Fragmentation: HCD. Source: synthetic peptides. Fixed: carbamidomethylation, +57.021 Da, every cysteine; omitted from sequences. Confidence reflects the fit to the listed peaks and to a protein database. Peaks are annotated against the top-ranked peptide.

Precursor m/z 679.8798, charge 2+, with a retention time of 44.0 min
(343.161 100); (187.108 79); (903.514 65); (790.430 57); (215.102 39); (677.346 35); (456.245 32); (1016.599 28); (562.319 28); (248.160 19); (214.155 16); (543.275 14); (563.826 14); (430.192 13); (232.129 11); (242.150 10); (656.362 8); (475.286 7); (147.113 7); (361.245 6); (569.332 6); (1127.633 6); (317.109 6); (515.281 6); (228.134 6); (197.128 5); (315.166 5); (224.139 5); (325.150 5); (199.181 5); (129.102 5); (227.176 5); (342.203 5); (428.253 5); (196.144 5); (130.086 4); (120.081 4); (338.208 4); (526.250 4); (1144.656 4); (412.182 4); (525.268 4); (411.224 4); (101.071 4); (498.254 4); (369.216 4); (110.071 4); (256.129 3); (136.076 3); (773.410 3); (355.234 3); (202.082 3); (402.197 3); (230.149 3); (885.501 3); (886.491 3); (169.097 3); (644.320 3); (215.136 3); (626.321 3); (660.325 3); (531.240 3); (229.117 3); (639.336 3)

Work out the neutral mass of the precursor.
By the relation M = (m/z − 1.00728) × 2, M is 1357.745 Da.

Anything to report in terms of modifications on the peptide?
No, nothing to report.

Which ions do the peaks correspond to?
y1 at 147.11 | y2 at 248.16 | y3 at 361.25 | y4 at 475.29 | y5 at 562.32 | y6 at 677.35 | y7 at 790.43 | y8 at 903.51 | y9 at 1016.60 | y10 at 1144.66 | b2 at 215.10 | b3 at 343.16 | b4 at 456.25 | b5 at 569.33 | y1-H2O at 129.10 | y1-NH3 at 130.09 | y2-H2O at 230.15 | y6-NH3 at 660.33 | y7-NH3 at 773.41 | y8-H2O at 885.50 | y8-NH3 at 886.49 | y10-NH3 at 1127.63 | y10-H2O++ at 563.83 | b3-H2O at 325.15 | a2 at 187.11 | a3 at 315.17 | a4 at 428.25 | II-CO internal at 199.18 | SN internal at 202.08 | QI-CO internal at 214.16 | II internal at 227.18 | VQ internal at 228.13 | LD internal at 229.12 | QI internal at 242.15 | DSN internal at 317.11 | ILD internal at 342.20 | QII internal at 355.23 | LDSN internal at 430.19 | imm Q at 101.07

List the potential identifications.
1. DVQIILDSNITK: near certain, 99%

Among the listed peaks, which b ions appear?
b2, b3, b4 and b5.

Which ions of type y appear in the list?
y1, y2, y3, y4, y5, y6, y7, y8, y9 and y10.

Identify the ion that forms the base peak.
It is b3 at m/z 343.161: the first 3 residues (DVQ), charge 1+.